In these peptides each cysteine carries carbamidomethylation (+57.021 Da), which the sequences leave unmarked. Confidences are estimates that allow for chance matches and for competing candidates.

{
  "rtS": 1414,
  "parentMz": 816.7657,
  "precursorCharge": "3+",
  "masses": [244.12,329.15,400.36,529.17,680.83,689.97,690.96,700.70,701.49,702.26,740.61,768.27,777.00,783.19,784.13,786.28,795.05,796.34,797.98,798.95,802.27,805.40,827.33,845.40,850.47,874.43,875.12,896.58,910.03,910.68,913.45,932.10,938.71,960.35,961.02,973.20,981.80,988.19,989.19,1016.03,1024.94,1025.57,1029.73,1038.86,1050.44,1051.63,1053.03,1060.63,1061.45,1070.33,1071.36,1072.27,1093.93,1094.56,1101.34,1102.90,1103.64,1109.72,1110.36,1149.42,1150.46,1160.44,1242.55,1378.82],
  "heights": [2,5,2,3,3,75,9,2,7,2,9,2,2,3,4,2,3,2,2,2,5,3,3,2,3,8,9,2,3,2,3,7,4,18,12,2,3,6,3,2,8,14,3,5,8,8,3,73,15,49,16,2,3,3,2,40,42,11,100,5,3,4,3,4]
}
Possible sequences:
1. TKVAEGDIVHRGDPLTEGSIEPK, very strong, 99%
Modifications: none; Molecular formula: C105H174N30O37; Mass error: +3.9 ppm; Backbone bonds with an ion: 13 of 22; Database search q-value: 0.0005; Species: Trichococcus patagoniensis; Measured neutral mass: 2447.275 Da; Order not shown by the fragments: T1-K2, I8-V9, G12-D13, P14-L15, T16-E17, G18-E21, P22-K23
Peak assignments: y2 at 244.12 | b3 at 329.15 | b4 at 400.36 | b5 at 529.17 | b13^2 at 689.97 | y21^3 at 740.61 | b15^2 at 795.05 | b8-H2O at 796.34 | y16^2 at 874.43 | b17^2 at 910.03 | b9 at 913.45 | y17^2 at 932.10 | y18^2 at 960.35 | y19^2 at 1024.94 | b10 at 1050.44 | y20-H2O^2 at 1051.63 | y20^2 at 1060.63 | y10 at 1070.33 | y10 iso1 at 1071.36 | b21^2 at 1102.90 | y21^2 at 1110.36 | y12 at 1242.55 | b13 at 1378.82

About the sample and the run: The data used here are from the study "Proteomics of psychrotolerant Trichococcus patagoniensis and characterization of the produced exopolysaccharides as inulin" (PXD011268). The biological material was derived from Trichococcus patagoniensis. The sample: strain: DSM 18806T; material: cells; treatment: growth at 30 °C; extract: French press lysate, in-gel tryptic digest; fraction: gel slice d. The proteins underwent trypsin digestion. Instrument used: LTQ Orbitrap. Fragmentation used: CID. Fragment tolerance: 0.5 m/z.